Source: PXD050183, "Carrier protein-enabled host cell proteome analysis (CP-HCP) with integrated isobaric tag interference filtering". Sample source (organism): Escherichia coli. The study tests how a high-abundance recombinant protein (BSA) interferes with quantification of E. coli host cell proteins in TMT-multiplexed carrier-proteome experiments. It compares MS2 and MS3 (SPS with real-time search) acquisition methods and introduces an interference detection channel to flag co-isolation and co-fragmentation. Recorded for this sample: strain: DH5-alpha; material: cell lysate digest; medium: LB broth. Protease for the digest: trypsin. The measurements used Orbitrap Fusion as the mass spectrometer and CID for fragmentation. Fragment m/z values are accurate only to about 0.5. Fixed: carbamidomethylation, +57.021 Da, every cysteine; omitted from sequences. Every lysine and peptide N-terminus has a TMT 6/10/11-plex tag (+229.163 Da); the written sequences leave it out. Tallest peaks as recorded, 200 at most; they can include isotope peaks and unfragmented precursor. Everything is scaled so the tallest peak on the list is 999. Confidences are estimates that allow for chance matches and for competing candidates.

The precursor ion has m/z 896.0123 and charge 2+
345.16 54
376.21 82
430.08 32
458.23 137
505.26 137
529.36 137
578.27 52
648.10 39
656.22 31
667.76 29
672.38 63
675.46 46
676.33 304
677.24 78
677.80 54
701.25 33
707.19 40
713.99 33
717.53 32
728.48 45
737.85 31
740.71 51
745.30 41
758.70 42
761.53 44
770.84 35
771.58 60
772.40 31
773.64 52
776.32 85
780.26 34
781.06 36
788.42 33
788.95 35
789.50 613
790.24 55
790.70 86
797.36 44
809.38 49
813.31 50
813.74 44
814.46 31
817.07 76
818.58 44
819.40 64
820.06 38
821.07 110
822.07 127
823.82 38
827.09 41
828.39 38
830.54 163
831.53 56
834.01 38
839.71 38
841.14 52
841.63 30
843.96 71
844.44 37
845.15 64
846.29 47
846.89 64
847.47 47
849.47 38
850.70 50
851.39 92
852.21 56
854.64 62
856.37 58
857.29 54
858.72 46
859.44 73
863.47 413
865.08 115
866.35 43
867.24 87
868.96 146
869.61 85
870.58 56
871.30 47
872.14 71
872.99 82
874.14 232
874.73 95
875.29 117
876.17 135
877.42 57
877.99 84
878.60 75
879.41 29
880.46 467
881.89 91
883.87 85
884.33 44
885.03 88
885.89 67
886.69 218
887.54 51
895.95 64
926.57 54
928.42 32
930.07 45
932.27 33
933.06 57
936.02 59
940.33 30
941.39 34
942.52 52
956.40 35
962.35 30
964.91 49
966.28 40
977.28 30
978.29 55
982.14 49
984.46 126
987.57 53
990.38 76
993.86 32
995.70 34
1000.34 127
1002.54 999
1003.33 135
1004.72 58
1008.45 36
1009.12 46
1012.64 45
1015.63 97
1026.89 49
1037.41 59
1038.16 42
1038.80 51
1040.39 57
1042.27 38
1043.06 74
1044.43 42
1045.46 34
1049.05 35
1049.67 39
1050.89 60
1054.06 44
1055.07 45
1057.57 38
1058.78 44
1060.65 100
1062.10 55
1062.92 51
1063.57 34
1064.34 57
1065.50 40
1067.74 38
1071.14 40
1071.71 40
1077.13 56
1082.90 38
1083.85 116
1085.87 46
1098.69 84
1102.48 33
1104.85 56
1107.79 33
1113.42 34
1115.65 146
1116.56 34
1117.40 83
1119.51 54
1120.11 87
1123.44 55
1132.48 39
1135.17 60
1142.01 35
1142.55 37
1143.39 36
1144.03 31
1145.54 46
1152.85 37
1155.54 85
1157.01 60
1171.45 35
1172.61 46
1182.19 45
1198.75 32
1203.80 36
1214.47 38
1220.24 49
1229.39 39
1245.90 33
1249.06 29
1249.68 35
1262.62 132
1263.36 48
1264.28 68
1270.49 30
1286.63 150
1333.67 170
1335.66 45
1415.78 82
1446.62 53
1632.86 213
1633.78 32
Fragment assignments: 376.21 is y1+ +K, 505.26 is y2+ +E, 776.32 is y5+ +GVD, 1002.54 is y7+ +PE, 1115.65 is y8+ +L, 1262.62 is y9+ +F, 1333.67 is y10+ +A, 345.16 is b1+ +D, 458.23 is b2+ +I, 529.36 is b3+ +A, 676.33 is b4+ +F, 789.50 is b5+ +L, 1015.63 is b7+ +PE, 1286.63 is b10+ +GVD, 1415.78 is b11+ +E, 984.46 is y7-H2O+, 677.24 is b4+ iso1, 1116.56 is y8+ iso1
Sequence: DIAFLPEGVDEK
Confidence: secure
Could also be: none
Modifications: only the fixed ones
Chemical formula: C76[13C]8H133N15[15N]2O25
Calculated mass: 1789.9868 Da
Mass error: +13.0 ppm
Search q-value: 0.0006
Species: Escherichia coli
Precursor neutral mass: 1790.010 Da